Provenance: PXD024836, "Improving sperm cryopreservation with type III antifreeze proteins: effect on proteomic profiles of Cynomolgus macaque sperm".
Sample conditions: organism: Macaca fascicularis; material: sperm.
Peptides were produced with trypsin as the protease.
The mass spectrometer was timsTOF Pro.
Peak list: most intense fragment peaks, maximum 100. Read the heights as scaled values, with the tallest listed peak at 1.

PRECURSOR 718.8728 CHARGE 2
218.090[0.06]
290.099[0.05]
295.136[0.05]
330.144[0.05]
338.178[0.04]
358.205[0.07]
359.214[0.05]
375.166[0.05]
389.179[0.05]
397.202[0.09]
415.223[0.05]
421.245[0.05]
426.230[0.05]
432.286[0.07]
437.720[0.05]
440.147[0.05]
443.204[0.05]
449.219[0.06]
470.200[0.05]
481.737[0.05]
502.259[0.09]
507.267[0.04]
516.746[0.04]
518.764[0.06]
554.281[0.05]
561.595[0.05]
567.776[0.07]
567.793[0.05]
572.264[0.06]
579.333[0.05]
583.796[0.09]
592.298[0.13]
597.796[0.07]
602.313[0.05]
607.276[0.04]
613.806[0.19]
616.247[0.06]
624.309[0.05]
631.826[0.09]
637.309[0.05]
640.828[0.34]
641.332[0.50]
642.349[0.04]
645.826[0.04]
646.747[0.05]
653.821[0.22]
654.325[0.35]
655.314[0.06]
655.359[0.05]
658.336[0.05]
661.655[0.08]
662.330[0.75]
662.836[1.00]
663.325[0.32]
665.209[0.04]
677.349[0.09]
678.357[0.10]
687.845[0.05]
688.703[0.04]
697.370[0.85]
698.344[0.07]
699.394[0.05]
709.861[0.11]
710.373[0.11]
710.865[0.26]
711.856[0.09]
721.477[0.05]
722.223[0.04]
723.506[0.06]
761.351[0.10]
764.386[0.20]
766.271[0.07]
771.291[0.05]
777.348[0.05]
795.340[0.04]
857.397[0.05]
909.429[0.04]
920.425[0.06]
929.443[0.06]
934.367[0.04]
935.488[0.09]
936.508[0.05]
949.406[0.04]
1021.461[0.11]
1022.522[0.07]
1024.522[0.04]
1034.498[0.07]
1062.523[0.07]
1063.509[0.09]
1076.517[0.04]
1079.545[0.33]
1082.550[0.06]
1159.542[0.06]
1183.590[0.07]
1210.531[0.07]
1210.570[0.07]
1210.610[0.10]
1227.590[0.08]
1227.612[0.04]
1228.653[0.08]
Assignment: IPFGSK[+43.0058]SNMATLK (0.90)
Theoretical neutral mass: 1435.7493 Da | Precursor error: -12.7 ppm | Intensity explained: 40% | Bond coverage: 11 of 12 | Observed mass: 1435.731 Da | Order not shown by the fragments: T11-L12
Fragment ions: b(3) (358.205); internal PFGS (389.179); b(4) (415.223); y(4) (432.286); b(8)++ (437.720); b(5) (502.259); y(11)++ (613.806); b(12)-NH3++ (637.309); b(12)++ (645.826); y(12)-NH3++ (653.821); y(12)-NH3++ isotope (654.325); b(6)-H2O (655.359); y(12)++ (662.330); y(12)++ isotope (662.836); y(6) (677.349); precursor-H2O++ (709.861); precursor-NH3++ (710.373); y(7) (764.386); b(8)-NH3 (857.397); y(8) (935.488); y(9) (1022.522); y(10)-NH3 (1062.523); b(10) (1076.517); y(10) (1079.545); b(11)-H2O (1159.542)